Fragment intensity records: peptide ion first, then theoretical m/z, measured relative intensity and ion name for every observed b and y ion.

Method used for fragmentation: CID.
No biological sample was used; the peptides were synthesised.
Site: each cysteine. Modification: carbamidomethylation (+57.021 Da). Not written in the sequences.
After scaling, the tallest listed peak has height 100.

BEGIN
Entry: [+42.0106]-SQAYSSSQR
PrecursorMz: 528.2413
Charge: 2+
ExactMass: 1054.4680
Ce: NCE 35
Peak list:
(175.119, 25) y1
(258.108, 26) b2
(282.640, 4) y5^2
(303.178, 13) y2
(329.146, 73) b3
(364.172, 4) y6^2
(390.210, 24) y3
(399.691, 20) y7^2
(463.720, 49) y8^2
(477.242, 57) y4
(492.209, 88) b4
(564.274, 94) y5
(579.241, 42) b5
(666.273, 35) b6
(727.337, 100) y6
(753.305, 8) b7
(798.374, 55) y7
(881.364, 23) b8
(926.433, 14) y8
END

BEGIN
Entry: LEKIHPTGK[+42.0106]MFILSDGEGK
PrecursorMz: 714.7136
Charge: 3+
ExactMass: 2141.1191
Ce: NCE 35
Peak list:
(204.134, 1) y2
(243.134, 5) b2
(311.190, 2) b5^2
(333.177, 5) y3
(353.174, 2) y7^2
(359.716, 2) b6^2
(371.229, 5) b3
(390.198, 13) y4
(409.716, 2) y8^2
(410.240, 3) b7^2
(438.751, 4) b8^2
(483.251, 4) y9^2
(484.313, 8) b4
(505.225, 8) y5
(523.803, 16) b9^2
(548.771, 2) y10^2
(589.324, 25) b10^2
(592.257, 40) y6
(621.372, 36) b5
(633.824, 11) y11^2
(662.334, 5) y12^2
(662.858, 46) b11^2
(705.341, 100) y7
(718.425, 1) b6
(719.400, 2) b12^2
(761.385, 67) y14^2
(775.942, 37) b13^2
(818.425, 38) y8
(819.472, 26) b7
(829.914, 9) y15^2
(876.494, 7) b8
(886.456, 11) y16^2
(905.482, 14) b16^2
(950.503, 41) y17^2
(965.494, 34) y9
(970.003, 8) b17^2
(998.514, 24) b18^2
(1015.025, 5) y18^2
(1046.599, 6) b9
(1096.534, 13) y10
(1177.640, 6) b10
(1323.661, 1) y12
(1324.708, 4) b11
END

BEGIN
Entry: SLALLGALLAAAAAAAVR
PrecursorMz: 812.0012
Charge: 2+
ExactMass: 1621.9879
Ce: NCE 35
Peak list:
(272.160, 4) b3
(274.187, 4) y2
(345.224, 14) y3
(385.245, 2) b4
(416.262, 27) y4
(487.299, 39) y5
(498.329, 4) b5
(534.830, 100) y12^2
(555.350, 4) b6
(558.336, 45) y6
(619.883, 29) y14^2
(626.387, 6) b7
(629.373, 49) y7
(676.425, 10) y15^2
(700.410, 53) y8
(739.471, 18) b8
(768.485, 10) y17^2
(771.447, 39) y9
(852.555, 22) b9
(884.531, 22) y10
(923.592, 29) b10
(994.630, 33) b11
(997.615, 8) y11
(1065.667, 35) b12
(1068.652, 4) y12
(1125.674, 14) y13
(1136.704, 31) b13
(1207.741, 25) b14
(1238.758, 4) y14
(1278.778, 18) b15
(1349.815, 10) b16
(1448.884, 8) b17
END

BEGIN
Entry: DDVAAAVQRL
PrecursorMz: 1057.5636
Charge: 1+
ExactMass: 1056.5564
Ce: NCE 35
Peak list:
(472.204, 1) b5
(543.241, 3) b6
(586.367, 2) y5
(642.309, 1) b7
(657.404, 1) y6
(728.441, 3) y7
(827.510, 100) y8
(926.469, 15) b9
(942.537, 56) y9
END

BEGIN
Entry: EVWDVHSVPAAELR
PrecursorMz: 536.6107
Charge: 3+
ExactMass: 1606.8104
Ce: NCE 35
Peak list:
(229.118, 1) b2
(288.203, 3) y2
(328.690, 100) y6^2
(417.246, 2) y3
(476.730, 7) b8^2
(488.283, 8) y4
(490.270, 4) y9^2
(559.320, 5) y5
(560.775, 2) b10^2
(597.317, 6) y11^2
(656.373, 58) y6
(660.815, 2) b12^2
(690.357, 21) y12^2
(842.473, 2) y8
(952.452, 3) b8
END

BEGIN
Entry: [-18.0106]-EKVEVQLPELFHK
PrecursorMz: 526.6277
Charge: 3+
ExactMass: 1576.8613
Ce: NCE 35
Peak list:
(240.134, 5) b2
(284.172, 2) y2
(339.203, 7) b3
(348.190, 10) b6^2
(385.713, 51) y6^2
(404.732, 7) b7^2
(431.240, 5) y3
(442.255, 11) y7^2
(468.245, 6) b4
(506.285, 3) y8^2
(517.779, 3) b9^2
(544.324, 7) y4
(555.819, 5) y9^2
(567.314, 13) b5
(620.340, 9) y10^2
(669.874, 23) y11^2
(673.367, 6) y5
(695.372, 53) b6
(716.385, 8) b12^2
(770.420, 100) y6
(808.456, 23) b7
(883.504, 8) y7
(1034.552, 2) b9
END

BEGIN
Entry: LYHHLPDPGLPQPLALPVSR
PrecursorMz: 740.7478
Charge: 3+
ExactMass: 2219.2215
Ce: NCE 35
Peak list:
(426.769, 18) y8^2
(438.722, 2) b7^2
(458.272, 17) y4
(515.759, 8) b9^2
(539.324, 82) y10^2
(551.273, 2) b4
(571.356, 9) y5
(572.301, 50) b10^2
(595.866, 4) y11^2
(620.827, 6) b11^2
(642.393, 12) y6
(664.357, 14) b5
(672.904, 75) y13^2
(684.857, 65) b12^2
(730.417, 3) y14^2
(733.383, 3) b13^2
(755.477, 4) y7
(778.943, 6) y15^2
(789.925, 9) b14^2
(825.444, 13) b15^2
(835.485, 2) y16^2
(852.530, 100) y8
(876.436, 40) b7
(881.986, 16) b16^2
(904.015, 2) y17^2
(972.544, 2) y18^2
(980.589, 4) y9
(1023.562, 1) b19^2
(1030.510, 3) b9
(1077.641, 24) y10
(1143.595, 80) b10
(1368.706, 5) b12
END

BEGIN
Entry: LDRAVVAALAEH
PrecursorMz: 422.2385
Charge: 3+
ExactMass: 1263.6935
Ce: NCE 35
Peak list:
(156.077, 2) y1
(235.124, 8) y4^2
(270.642, 15) y5^2
(278.166, 2) b5^2
(285.119, 5) y2
(306.161, 30) y6^2
(327.700, 27) b6^2
(356.156, 65) y3
(363.219, 35) b7^2
(385.219, 18) b3
(398.737, 43) b8^2
(455.279, 50) b9^2
(456.257, 8) b4
(469.241, 100) y4
(490.798, 12) b10^2
(540.278, 38) y5
(555.325, 15) b5
(576.312, 10) y11^2
(611.315, 27) y6
(654.393, 20) b6
(725.430, 10) b7
(796.468, 8) b8
END

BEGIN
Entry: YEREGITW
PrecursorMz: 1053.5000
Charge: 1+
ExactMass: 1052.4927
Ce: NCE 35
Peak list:
(306.145, 1) y2
(449.214, 13) b3
(578.257, 13) b4
(605.293, 1) y5
(635.278, 6) b5
(748.362, 15) b6
(761.394, 100) y6
(849.410, 22) b7
(890.437, 4) y7
END

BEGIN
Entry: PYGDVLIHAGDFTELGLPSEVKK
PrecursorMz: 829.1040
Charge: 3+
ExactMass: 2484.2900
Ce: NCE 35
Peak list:
(261.123, 2) b2
(275.208, 2) y2
(318.145, 4) b3
(344.205, 1) y6^2
(374.276, 3) y3
(433.172, 18) b4
(448.237, 2) b8^2
(485.800, 2) y9^2
(503.319, 1) y4
(532.240, 10) b5
(550.322, 3) y10^2
(569.780, 9) b11^2
(590.351, 3) y5
(600.845, 2) y11^2
(643.314, 5) b12^2
(645.324, 15) b6
(674.380, 15) y12^2
(687.404, 80) y6
(693.838, 11) b13^2
(731.893, 4) y13^2
(758.408, 50) b7
(760.404, 12) y14^2
(795.922, 17) y15^2
(800.488, 44) y7
(814.901, 13) b15^2
(843.412, 15) b16^2
(857.509, 64) y8
(864.452, 44) y16^2
(895.467, 9) b8
(899.954, 14) b17^2
(920.994, 33) y17^2
(966.504, 9) b9
(970.593, 24) y9
(977.536, 42) y18^2
(1023.526, 2) b10
(1027.070, 28) y19^2
(1056.518, 5) b20^2
(1084.583, 9) y20^2
(1099.636, 12) y10
(1106.052, 4) b21^2
(1113.094, 100) y21^2
(1138.553, 13) b11
(1170.099, 9) b22^2
(1194.626, 25) y22^2
(1200.683, 8) y11
(1285.621, 4) b12
(1347.752, 5) y12
(1386.669, 1) b13
(1462.779, 1) y13
(1515.711, 2) b14
(1519.800, 4) y14
(1590.837, 2) y15
(1798.901, 2) b17
END

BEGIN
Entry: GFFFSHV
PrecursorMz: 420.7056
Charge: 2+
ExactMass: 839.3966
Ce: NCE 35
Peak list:
(205.097, 32) b2
(255.145, 2) y2
(318.661, 25) y5^2
(342.177, 11) y3
(352.166, 20) b3
(362.166, 2) b6^2
(392.195, 2) y6^2
(489.246, 42) y4
(499.234, 5) b4
(636.314, 100) y5
(723.325, 3) b6
END

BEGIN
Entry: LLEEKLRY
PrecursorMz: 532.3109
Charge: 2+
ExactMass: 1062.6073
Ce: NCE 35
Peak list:
(182.081, 17) y1
(227.175, 20) b2
(338.182, 13) y2
(354.706, 80) y5^2
(356.218, 40) b3
(419.227, 30) y6^2
(441.774, 100) b7^2
(451.266, 73) y3
(475.769, 87) y7^2
(485.261, 7) b4
(579.361, 23) y4
(613.356, 3) b5
(708.404, 43) y5
(726.440, 10) b6
(837.446, 67) y6
(882.541, 20) b7
(950.531, 7) y7
END

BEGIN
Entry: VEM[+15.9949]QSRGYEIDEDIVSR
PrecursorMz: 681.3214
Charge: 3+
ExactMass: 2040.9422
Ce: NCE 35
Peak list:
(229.118, 9) b2
(262.151, 13) y2
(295.169, 2) y5^2
(359.690, 3) y6^2
(361.219, 30) y3
(374.176, 3) b6^2
(376.154, 3) b3
(402.687, 3) b7^2
(417.204, 4) y7^2
(473.746, 15) y8^2
(474.303, 26) y4
(484.219, 15) b8^2
(504.212, 4) b4
(538.267, 5) y9^2
(548.740, 62) b9^2
(589.330, 40) y5
(591.244, 24) b5
(605.282, 58) b10^2
(619.799, 4) y10^2
(648.309, 32) y11^2
(662.796, 43) b11^2
(718.373, 42) y6
(726.360, 6) y12^2
(727.317, 19) b12^2
(747.345, 17) b6
(769.876, 11) y13^2
(784.830, 40) b13^2
(804.367, 8) b7
(833.400, 100) y7
(841.372, 25) b14^2
(890.907, 26) b15^2
(907.423, 82) y15^2
(934.423, 12) b16^2
(946.484, 36) y8
(967.430, 13) b8
(971.944, 7) y16^2
(1075.527, 15) y9
(1096.473, 24) b9
(1209.557, 6) b10
(1295.611, 2) y11
END

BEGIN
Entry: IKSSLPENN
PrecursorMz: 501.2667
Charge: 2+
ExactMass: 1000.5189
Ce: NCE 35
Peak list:
(242.186, 5) b2
(247.104, 2) y2
(416.250, 7) b4
(435.240, 2) b8^2
(444.725, 10) y8^2
(473.199, 100) y4
(529.334, 68) b5
(586.283, 2) y5
(626.387, 2) b6
(755.430, 4) b7
(760.347, 12) y7
(869.473, 6) b8
(888.442, 1) y8
END